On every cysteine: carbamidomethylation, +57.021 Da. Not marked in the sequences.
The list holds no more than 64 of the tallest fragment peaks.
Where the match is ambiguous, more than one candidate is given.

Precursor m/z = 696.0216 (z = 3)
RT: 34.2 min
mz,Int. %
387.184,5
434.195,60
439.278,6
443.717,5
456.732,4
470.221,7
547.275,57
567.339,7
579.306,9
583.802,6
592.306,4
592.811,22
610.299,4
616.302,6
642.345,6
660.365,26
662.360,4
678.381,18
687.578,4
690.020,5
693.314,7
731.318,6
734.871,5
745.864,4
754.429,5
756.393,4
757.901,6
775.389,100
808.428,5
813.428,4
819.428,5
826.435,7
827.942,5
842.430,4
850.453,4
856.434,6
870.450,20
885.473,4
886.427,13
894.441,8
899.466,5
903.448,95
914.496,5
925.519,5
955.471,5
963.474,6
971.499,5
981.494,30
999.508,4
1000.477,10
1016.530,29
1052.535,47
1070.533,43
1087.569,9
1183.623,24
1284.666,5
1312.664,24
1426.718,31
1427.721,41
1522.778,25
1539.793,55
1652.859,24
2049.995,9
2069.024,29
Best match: EEKPLVESSALQDLISGDR
Reliability: near certain
Backbone bonds with an ion: 11 of 18 | Organism: Periconia digitata | Residues whose order the peaks leave open: P4-S8, G17-R19
Fragment annotation: 775.389 y7+, 903.448 y8+, 434.195 y4+, 547.275 y5+, 1539.793 b14+, 1052.535 b10-H2O+, 1070.533 b10+, 1427.721 b13+ M+1, 1426.718 b13+, 981.494 b9-H2O+, 1016.530 y9+, 660.365 y6+, 1522.778 b14-NH3+, 1652.859 b15+, 1183.623 b11+, 870.450 b16++, 678.381 b6-H2O+, 886.427 y8-NH3+, 579.306 b5-H2O+, 1087.569 y10+, 894.441 b8-H2O+, 642.345 y6-H2O+, 583.802 b11-NH3++, 971.499 a9+, 387.184 b3+, 690.020 p-H2O+++, 914.496 y17++, 443.717 y8-NH3++, 999.508 b9+, 592.306 b11++, 850.453 y16++, 456.732 b8++

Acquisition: Species sampled: Periconia digitata. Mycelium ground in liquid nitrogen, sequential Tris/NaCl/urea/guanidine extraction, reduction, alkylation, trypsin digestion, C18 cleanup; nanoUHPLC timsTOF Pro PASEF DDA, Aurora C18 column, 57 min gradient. The sample: strain: Y3 (CNCM I-4278); material: mycelium. Cleavage enzyme: trypsin. The instrument in this experiment was timsTOF Pro.